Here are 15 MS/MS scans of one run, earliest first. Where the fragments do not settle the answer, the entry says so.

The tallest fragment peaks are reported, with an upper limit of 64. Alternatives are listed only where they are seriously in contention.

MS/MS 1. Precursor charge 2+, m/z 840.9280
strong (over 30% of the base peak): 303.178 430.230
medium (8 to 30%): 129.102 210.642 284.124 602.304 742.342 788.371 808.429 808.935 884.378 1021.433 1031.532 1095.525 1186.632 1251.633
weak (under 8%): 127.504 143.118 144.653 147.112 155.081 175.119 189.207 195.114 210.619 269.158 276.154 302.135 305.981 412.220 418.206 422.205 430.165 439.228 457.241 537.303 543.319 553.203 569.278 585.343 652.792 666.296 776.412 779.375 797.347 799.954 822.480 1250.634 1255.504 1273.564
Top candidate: IGQGTKPGM(+15.99)GGHLPGEK via the M+1 peak
P(correct): 85%
Alternative assignments: none
Cleavages seen: 6 of 16
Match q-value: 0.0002
Measured neutral mass: 1679.841 Da (M+1 peak)
Residues the ladder does not order: I1-T5, P7-H12, P14-G15
Annotated peaks:
430.23  y4
1031.53  y11-CH4SO
808.94  precursor-CH4SO^2+ isotope
1095.53  y11
129.10  y1-H2O
284.12  internal-PGE
808.43  precursor-CH4SO^2+
1186.63  b13-CH4SO
1251.63  b13 isotope
1250.63  b13
776.41  y8-H2O
439.23  b5-H2O
412.22  y4-H2O
543.32  y5
569.28  b12^2+
143.12  a2
276.15  y2
457.24  b5
147.11  y1

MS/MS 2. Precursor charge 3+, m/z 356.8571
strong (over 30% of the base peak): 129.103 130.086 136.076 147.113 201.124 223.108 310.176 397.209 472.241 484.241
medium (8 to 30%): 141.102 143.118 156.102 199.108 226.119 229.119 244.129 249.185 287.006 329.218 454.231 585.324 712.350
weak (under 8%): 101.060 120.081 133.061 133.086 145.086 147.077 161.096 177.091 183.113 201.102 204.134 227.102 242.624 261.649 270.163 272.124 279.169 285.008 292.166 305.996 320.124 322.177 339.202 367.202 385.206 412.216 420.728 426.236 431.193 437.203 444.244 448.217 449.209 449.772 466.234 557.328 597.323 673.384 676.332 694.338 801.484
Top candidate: DIKDLSSYK
P(correct): 99%
Alternative assignments: none
Cleavages seen: 7 of 8
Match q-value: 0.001
Measured neutral mass: 1067.549 Da
Peptide ends: one end was not made by the enzyme
Residues the ladder does not order: D1-I2
Annotated peaks:
201.12  a2
129.10  y1-H2O
147.11  y1
130.09  y1-NH3
397.21  y3
136.08  immonium Y
472.24  b4
310.18  y2
484.24  y4
329.22  a3
244.13  internal-KD
712.35  y6
454.23  b4-H2O
585.32  b5
229.12  b2
199.11  y3^2+
412.22  y7-NH3^2+
339.20  b3-H2O
597.32  y5
292.17  y2-H2O
444.24  a4
420.73  y7^2+
466.23  y4-H2O
242.62  y4^2+
694.34  y6-H2O
557.33  a5
147.08  y2-NH3^2+

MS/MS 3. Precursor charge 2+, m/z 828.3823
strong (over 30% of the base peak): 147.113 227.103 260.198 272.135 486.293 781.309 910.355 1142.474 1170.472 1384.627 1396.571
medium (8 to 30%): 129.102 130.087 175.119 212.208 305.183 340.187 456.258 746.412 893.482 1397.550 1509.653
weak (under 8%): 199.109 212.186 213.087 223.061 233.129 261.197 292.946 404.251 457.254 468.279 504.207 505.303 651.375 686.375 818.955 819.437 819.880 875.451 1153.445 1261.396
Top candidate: RN(+0.98)GYSSDEPYPEIK
P(correct): 99%
Alternative assignments: none
Cleavages seen: 7 of 13
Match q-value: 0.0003
Measured neutral mass: 1654.750 Da
Residues the ladder does not order: R1-N2, G3-D7, P11-E12
Annotated peaks:
272.14  b2
1170.47  b10
486.29  y4
910.36  b8
227.10  internal-EP
781.31  b7
1142.47  a10
147.11  y1
260.20  y2
1384.63  y12
1396.57  b12
129.10  y1-H2O
130.09  y1-NH3
340.19  internal-PEI
746.41  y6
1509.65  b13
199.11  internal-EP-CO
875.45  y7
504.21  b9^2+
1153.45  b10-NH3
468.28  y4-H2O

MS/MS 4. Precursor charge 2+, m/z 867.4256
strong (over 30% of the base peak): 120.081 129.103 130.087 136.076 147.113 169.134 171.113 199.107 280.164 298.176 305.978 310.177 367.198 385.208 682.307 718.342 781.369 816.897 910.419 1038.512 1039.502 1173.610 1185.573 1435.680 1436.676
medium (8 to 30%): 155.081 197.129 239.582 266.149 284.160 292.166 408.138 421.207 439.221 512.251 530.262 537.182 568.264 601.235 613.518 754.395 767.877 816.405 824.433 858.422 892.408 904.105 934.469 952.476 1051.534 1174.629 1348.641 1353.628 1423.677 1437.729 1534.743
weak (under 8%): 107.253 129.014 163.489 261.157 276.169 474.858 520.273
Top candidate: TPVSYFKEVNEEYK via the M+1 peak
P(correct): 99%
Alternative assignments: none
Cleavages seen: 13 of 13
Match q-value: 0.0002
Measured neutral mass: 1732.837 Da (M+1 peak)
Residues the ladder does not order: none
Annotated peaks:
310.18  y2
129.10  y1-H2O
199.11  b2
171.11  a2
136.08  immonium Y
147.11  y1
1436.68  y11 isotope
1435.68  y11
1038.51  y8
298.18  b3
1185.57  y9
910.42  y7
781.37  y6
169.13  internal-PV-CO
367.20  b4-H2O
130.09  y1-NH3
385.21  b4
718.34  y11^2+
682.31  y5
120.08  immonium F
280.16  b3-H2O
266.15  internal-PVS-H2O
1348.64  y10
530.26  b5-H2O
892.41  y7-H2O
421.21  y3-H2O
197.13  internal-PV
1534.74  y12
767.88  y12^2+
858.42  precursor-NH3^2+
568.26  y4
816.41  y13^2+
439.22  y3
284.16  internal-PVS
292.17  y2-H2O
1423.68  b12
952.48  b8
934.47  b8-H2O
276.17  internal-FK

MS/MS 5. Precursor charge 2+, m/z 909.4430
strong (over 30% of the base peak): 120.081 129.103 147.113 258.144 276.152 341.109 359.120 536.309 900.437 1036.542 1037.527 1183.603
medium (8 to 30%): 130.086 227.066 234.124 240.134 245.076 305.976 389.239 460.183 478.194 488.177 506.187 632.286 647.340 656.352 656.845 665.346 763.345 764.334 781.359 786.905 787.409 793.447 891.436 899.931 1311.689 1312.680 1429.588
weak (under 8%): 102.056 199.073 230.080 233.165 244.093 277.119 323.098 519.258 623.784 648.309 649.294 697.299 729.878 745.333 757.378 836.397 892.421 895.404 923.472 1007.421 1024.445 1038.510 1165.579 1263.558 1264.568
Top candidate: EDNFKFNEKEFIEK via the M+1 peak
P(correct): 99%
Alternative assignments: none
Cleavages seen: 12 of 13
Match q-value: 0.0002
Measured neutral mass: 1816.871 Da (M+1 peak)
Residues the ladder does not order: E1-D2
Annotated peaks:
129.10  y1-H2O
258.14  y2-H2O
1183.60  y9
341.11  b3-H2O
359.12  b3
900.44  precursor-NH3^2+
120.08  immonium F
147.11  y1
536.31  y4
276.15  y2
1036.54  y8
389.24  y3
763.35  b6-H2O
787.41  y12^2+ isotope
478.19  a4
899.93  precursor-H2O^2+
647.34  y5-H2O
665.35  y5
506.19  b4
130.09  y1-NH3
656.35  y10^2+
786.91  y12^2+
1311.69  y10
632.29  b10-H2O^2+
793.45  y6
245.08  b2
227.07  b2-H2O
781.36  b6
488.18  b4-H2O
764.33  b6-NH3
1264.57  b10-NH3
1165.58  y9-H2O
1263.56  b10-H2O
277.12  internal-EF
519.26  internal-KFNE
729.88  y11^2+
102.06  a1
244.09  internal-NE
1024.45  b8
895.40  b7
1007.42  b8-NH3

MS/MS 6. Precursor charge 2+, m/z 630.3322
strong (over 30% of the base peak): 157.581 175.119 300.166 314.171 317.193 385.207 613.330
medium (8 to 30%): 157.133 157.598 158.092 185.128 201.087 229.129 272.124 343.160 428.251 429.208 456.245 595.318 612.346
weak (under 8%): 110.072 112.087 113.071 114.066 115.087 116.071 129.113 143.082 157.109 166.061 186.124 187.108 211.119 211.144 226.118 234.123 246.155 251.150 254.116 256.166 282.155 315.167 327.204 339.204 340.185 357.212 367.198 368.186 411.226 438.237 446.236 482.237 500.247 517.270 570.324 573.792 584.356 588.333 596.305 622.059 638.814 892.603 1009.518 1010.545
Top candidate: no reliable match
Measured neutral mass: 1258.650 Da

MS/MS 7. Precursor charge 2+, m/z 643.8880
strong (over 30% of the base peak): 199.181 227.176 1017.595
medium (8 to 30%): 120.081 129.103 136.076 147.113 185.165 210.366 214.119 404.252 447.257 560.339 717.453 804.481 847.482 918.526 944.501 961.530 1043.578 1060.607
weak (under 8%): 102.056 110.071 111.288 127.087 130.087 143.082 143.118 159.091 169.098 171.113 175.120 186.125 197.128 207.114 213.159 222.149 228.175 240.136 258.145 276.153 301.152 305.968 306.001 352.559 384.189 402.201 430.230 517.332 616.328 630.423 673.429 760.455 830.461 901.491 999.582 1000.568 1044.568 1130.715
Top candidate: IIVNSSLIK(+43.01)EK
P(correct): 90%
Alternative assignments: none
Cleavages seen: 9 of 10
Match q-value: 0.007
Measured neutral mass: 1285.761 Da
Residues the ladder does not order: none
Annotated peaks:
199.18  a2
227.18  b2
1060.61  y9
129.10  y1-H2O
1043.58  y9-NH3
961.53  y8
447.26  y3
147.11  y1
847.48  y7
214.12  internal-VN
560.34  y4
185.17  internal-IV-CO
944.50  y8-NH3
760.46  y6
830.46  y7-NH3
186.13  internal-VN-CO
673.43  y5
258.15  y2-H2O
130.09  y1-NH3
276.15  y2
213.16  internal-IV
301.15  internal-K(+43.01)E
402.20  internal-NSSL
102.06  immonium E
430.23  y3-NH3

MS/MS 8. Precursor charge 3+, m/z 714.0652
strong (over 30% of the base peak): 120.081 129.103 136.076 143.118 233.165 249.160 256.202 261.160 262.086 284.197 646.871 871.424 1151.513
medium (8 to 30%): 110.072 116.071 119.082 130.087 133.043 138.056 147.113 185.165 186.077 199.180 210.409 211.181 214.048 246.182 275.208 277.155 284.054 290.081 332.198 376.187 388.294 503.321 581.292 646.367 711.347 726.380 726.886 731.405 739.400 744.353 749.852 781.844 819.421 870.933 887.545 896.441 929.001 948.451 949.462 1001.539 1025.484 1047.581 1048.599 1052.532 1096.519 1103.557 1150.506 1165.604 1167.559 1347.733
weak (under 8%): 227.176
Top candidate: (+57.02)-LIVTTHASNVC(+57.02)GTLIDIKK
P(correct): 30%
Alternative assignments: none
Measured neutral mass: 2139.174 Da
Annotated peaks:
143.12  a1
256.20  a2
129.10  y1-H2O
284.20  b2
147.11  y1
929.00  y17^2+
887.55  y8
503.32  y4
130.09  y1-NH3
133.04  immonium C(cam)
1047.58  y9
388.29  y3
275.21  y2
1347.73  y12
110.07  immonium H

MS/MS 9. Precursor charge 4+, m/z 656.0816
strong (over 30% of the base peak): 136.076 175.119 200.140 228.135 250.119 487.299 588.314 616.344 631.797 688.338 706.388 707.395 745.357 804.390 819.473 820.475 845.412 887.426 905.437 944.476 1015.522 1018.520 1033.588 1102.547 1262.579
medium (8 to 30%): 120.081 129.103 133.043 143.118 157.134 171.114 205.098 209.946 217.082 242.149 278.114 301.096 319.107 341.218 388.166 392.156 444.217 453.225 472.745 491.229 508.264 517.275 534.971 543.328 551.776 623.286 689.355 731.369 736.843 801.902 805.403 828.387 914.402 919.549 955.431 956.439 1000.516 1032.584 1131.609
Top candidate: KGAPYATDTLINLC(+57.02)SAVNDEPSKR via the M+1 peak
P(correct): 99%
Alternative assignments: none
Cleavages seen: 17 of 23
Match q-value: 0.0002
Measured neutral mass: 2620.297 Da (M+1 peak)
Residues the ladder does not order: K1-Y5, P21-K23
Annotated peaks:
1018.52  b10
845.41  y7
905.44  b9
487.30  y4
1102.55  y10
616.34  y5
745.36  y13^2+
228.14  internal-IN
887.43  b9-H2O
944.48  y8
631.80  y11^2+
200.14  internal-IN-CO
804.39  b8
175.12  y1
688.34  y12^2+
1262.58  y11
136.08  immonium Y
588.31  b6
1015.52  y9
801.90  y14^2+
133.04  immonium C(cam)
689.36  b7
731.37  y6
319.11  internal-C(+57.02)SA
551.78  y10^2+
1000.52  b10-H2O
517.28  b5
171.11  internal-AV
736.84  y13-NH3^2+
341.22  internal-LIN
444.22  b9-H2O^2+
388.17  internal-NLC(+57.02)
453.23  b9^2+
828.39  y7-NH3
508.26  y9^2+
143.12  internal-AV-CO
301.10  internal-C(+57.02)SA-H2O
217.08  internal-TD
1131.61  b11
623.29  y11-NH3^2+
472.75  y8^2+

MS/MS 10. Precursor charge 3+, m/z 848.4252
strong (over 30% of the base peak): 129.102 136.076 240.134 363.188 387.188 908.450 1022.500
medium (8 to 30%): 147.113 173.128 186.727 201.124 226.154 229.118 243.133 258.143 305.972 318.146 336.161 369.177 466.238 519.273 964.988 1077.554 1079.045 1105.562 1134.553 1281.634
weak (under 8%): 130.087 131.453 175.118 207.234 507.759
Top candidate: GSIEIDIPKDH(+57.02)GFEQSLTGVSEK
P(correct): 45%
Alternative assignments: GSIEIDIPK(+57.02)DHGFEQSLTGVSEK 25%
Same sequence; the site is what is uncertain.
Measured neutral mass: 2542.254 Da
Annotated peaks, assuming the first:
908.45  y16^2+
1022.50  y18^2+
240.13  b3-H2O
129.10  y1-H2O
387.19  b4
363.19  y3
466.24  y9-NH3^2+
201.12  internal-SI
147.11  y1
1079.05  y19^2+
964.99  y17^2+
258.14  b3
369.18  b4-H2O
1281.63  y12
229.12  internal-ID
173.13  internal-SI-CO
243.13  internal-IE
226.15  internal-PK
1077.55  y10
519.27  y5
1134.55  b21^2+
130.09  y1-NH3

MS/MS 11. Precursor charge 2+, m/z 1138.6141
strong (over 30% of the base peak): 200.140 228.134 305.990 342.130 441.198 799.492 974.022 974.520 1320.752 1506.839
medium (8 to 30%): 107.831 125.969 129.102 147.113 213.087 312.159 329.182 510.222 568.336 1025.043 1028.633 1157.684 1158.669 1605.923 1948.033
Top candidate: NLTPDEVSVYETKPLLESIK via the M+1 peak
P(correct): 90%
Alternative assignments: none
Cleavages seen: 9 of 19
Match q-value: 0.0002
Measured neutral mass: 2275.214 Da (M+1 peak)
Residues the ladder does not order: N1-L2, P4-E6, S8-V9, T12-K13, P14-I19
Annotated peaks:
974.52  y17^2+ isotope
228.13  b2
799.49  y7
342.13  internal-PDE
1506.84  y13
1320.75  y11
974.02  y17^2+
441.20  internal-PDEV
200.14  a2
1028.63  y9
213.09  internal-PD
1605.92  y14
1157.68  y10
329.18  b3
129.10  y1-H2O
312.16  b3-NH3
147.11  y1

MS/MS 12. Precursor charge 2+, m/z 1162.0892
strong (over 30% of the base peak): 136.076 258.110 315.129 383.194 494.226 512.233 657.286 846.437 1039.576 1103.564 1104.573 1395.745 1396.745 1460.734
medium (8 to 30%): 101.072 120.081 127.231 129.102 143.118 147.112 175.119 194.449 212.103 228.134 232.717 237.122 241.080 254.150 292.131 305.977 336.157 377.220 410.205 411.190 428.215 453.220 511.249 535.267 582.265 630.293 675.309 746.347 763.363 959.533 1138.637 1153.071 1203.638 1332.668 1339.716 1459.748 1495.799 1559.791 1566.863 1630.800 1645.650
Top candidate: QEGITYAVGAEVPC(+57.02)VVLN(+0.98)VM(+15.99)R via the M+1 peak
P(correct): 75%
Alternative assignments: QEGITYAVGAEVPC(+57.02)VVLNVM(+15.99)R via the M+2 peak 15%
A deamidated peptide is hard to tell from a heavier isotope of the unmodified one.
Measured neutral mass: 2322.164 Da (M+1 peak)
Annotated peaks, assuming the first:
1104.57  y9
1460.73  y13
315.13  b3
136.08  immonium Y
512.23  b5-NH3
258.11  b2
1559.79  y14
428.22  b4
175.12  y1
1495.80  y14-CH4SO
410.21  b4-H2O
746.35  b7-NH3
1332.67  y11
1153.07  precursor-NH3^2+
1203.64  y10
411.19  b4-NH3
763.36  b7
511.25  b5-H2O
336.16  internal-TYA
1630.80  y15
241.08  b2-NH3
228.13  internal-AVG
675.31  b6-NH3
101.07  a1

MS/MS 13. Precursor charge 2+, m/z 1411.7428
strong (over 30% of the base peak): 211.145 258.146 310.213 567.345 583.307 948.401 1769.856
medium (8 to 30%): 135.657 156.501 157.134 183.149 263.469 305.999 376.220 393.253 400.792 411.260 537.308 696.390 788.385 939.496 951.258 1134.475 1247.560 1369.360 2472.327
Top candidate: SLGVPLVTGDIPGVAVVLGEC(+57.02)PDAESAAK via the M+1 peak
P(correct): 90%
Alternative assignments: none
Cleavages seen: 9 of 28
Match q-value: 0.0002
Measured neutral mass: 2821.471 Da (M+1 peak)
Residues the ladder does not order: S1-G3, V4-L6, V7-D10, P12-V17, G19-E20, P22-E25, S26-K29
Annotated peaks:
583.31  internal-PLVTGD
1769.86  y18
258.15  b3
310.21  internal-VPL
567.35  b6
948.40  y9
1247.56  y12
1134.48  y11
788.39  y8
376.22  y4
939.50  b10
411.26  internal-PLVT

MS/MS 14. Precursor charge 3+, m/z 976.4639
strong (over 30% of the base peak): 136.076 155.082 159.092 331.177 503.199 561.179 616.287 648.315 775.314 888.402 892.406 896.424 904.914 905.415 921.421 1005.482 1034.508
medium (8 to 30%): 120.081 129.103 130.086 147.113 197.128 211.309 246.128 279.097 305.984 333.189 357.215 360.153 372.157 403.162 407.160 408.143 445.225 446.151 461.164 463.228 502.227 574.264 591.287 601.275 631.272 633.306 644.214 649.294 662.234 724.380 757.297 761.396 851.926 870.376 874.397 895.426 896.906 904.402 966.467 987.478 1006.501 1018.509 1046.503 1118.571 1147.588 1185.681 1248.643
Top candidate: GAYDELSGVIIPGMC(+57.02)DTLIC(+57.02)LGQNW(+15.99)K via the M+1 peak
P(correct): 99%
Alternative assignments: none
Cleavages seen: 14 of 25
Measured neutral mass: 2926.370 Da (M+1 peak)
Residues the ladder does not order: G1-D4, E5-L6, S7-V9, P12-D16, N24-W25
Annotated peaks:
331.18  y2-H2O
921.42  y7
648.32  y5
905.42  y15^2+ isotope
561.18  internal-PGMC(+57.02)D
136.08  immonium Y
904.91  y15^2+
159.09  immonium W
1005.48  b10
892.41  b9
155.08  internal-PG
1034.51  y8
775.31  b8-H2O
761.40  y6
463.23  y3
904.40  y7-NH3
874.40  b9-H2O
649.29  b6
1147.59  y9
987.48  b10-H2O
446.15  internal-PGMC(+57.02)
357.22  internal-LSGV
147.11  y1
591.29  y4
279.10  internal-YD
1118.57  b11
130.09  y1-NH3
129.10  y1-H2O
631.27  b6-H2O
574.26  y4-NH3
407.16  b4
1248.64  y10
408.14  internal-YDE

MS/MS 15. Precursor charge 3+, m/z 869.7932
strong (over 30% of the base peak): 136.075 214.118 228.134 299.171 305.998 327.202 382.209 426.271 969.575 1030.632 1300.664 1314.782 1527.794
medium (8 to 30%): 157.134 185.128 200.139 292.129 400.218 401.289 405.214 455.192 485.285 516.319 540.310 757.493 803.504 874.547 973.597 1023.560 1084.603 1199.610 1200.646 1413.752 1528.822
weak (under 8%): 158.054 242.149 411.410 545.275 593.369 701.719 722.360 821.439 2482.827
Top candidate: (+43.01)-ALATYYQLINLTDDPDLKDILR
P(correct): 90%
Alternative assignments: none
Cleavages seen: 12 of 21
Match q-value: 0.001
Measured neutral mass: 2606.358 Da
Residues the ladder does not order: A1-L2, Y5-I9, P15-D16, L17-K18, I20-R22
Annotated peaks:
228.13  b2
969.58  y8
382.21  b4-H2O
299.17  b3
1300.66  y11
136.08  immonium Y
1527.79  y13
292.13  internal-YQ
757.49  y6
455.19  internal-YYQ
200.14  a2
401.29  y3
405.21  internal-YQL
157.13  internal-LA-CO
1084.60  y9
1199.61  y10
1413.75  y12
485.29  y8^2+
400.22  b4
516.32  y4
185.13  internal-LA
545.28  b5-H2O
242.15  internal-QL

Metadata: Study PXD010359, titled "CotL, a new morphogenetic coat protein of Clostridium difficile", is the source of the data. Sample from Clostridioides difficile 630. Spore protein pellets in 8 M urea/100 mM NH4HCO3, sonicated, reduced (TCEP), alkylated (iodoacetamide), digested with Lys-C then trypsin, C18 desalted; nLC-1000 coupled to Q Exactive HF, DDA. Digest: trypsin. The measurements used Q Exactive HF as the mass spectrometer and HCD for fragmentation.